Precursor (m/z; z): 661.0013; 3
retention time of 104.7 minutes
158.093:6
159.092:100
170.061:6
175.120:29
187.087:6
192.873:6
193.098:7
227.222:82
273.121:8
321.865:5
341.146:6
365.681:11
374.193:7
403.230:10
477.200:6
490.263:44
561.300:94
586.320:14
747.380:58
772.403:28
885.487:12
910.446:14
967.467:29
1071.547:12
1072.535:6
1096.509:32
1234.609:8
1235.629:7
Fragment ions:
y1-NH3 158.093
immonium W 159.092
y1 175.120
y2-NH3 273.121
y6-NH3++ 365.681
y6++ 374.193
y3 403.230
y4 490.263
y5 561.300
b6 586.320
y6 747.380
b7 772.403
b8 885.487
y7 910.446
y8 967.467
b10 1071.547
y9 1096.509
b11 1234.609
Possible sequences:
1) KVGATEWLEGYWASLDR, almost certain, 99%
Monoisotopic mass: 1979.9741 Da
Explained intensity: 79%
Backbone bonds with an ion: 10 of 16
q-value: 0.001
From protein: Transferrin receptor protein 1 (tfr1b, A0AB32TIL0)
Location: 465-481
Species: Danio rerio
Specificity: one end was not made by the enzyme

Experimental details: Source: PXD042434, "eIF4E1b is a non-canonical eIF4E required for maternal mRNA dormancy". The sample was sourced from Danio rerio. Peptides were produced with trypsin as the protease. The fragments were produced by HCD.